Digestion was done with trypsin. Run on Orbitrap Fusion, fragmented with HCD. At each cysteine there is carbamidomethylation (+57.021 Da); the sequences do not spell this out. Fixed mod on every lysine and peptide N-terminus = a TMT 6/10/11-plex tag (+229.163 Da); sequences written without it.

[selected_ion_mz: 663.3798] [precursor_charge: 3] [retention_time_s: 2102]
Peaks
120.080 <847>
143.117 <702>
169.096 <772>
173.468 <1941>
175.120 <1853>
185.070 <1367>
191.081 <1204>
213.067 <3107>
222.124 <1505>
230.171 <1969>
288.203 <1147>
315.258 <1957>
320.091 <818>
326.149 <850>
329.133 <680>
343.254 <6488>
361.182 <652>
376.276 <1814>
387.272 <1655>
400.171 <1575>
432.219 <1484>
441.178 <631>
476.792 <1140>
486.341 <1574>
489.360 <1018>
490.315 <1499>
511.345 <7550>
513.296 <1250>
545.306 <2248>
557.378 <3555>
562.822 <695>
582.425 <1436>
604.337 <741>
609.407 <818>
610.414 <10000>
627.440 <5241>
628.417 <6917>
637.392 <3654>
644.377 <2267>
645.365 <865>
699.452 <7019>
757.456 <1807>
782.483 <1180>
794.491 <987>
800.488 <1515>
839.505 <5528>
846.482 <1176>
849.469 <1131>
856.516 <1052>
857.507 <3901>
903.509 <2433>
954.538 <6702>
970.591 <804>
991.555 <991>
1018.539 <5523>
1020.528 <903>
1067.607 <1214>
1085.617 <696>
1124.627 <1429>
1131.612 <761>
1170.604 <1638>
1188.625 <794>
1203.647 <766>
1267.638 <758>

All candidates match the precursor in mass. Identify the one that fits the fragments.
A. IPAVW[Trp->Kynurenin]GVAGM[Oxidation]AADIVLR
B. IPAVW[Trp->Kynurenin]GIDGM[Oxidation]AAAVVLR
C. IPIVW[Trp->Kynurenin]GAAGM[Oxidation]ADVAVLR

Pick B, IPAVW[Trp->Kynurenin]GIDGM[Oxidation]AAAVVLR.

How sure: probable, 90%
Fragment annotation:
mz,ion
169.10,int PA
175.12,y1
230.17,cleaved tag
288.20,y2
315.26,a1
320.09,int DGM[Oxidation]
343.25,b1
387.27,y3
486.34,y4
511.35,b3
557.38,y5
610.41,b4
628.42,y6
699.45,y7
782.48,b5-H2O
800.49,b5
839.51,b6-H2O
846.48,y8
857.51,b6
903.51,y9
954.54,y10-CH4SO
970.59,b7
1018.54,y10
1067.61,b8-H2O
1085.62,b8
1124.63,b9-H2O
1131.61,y11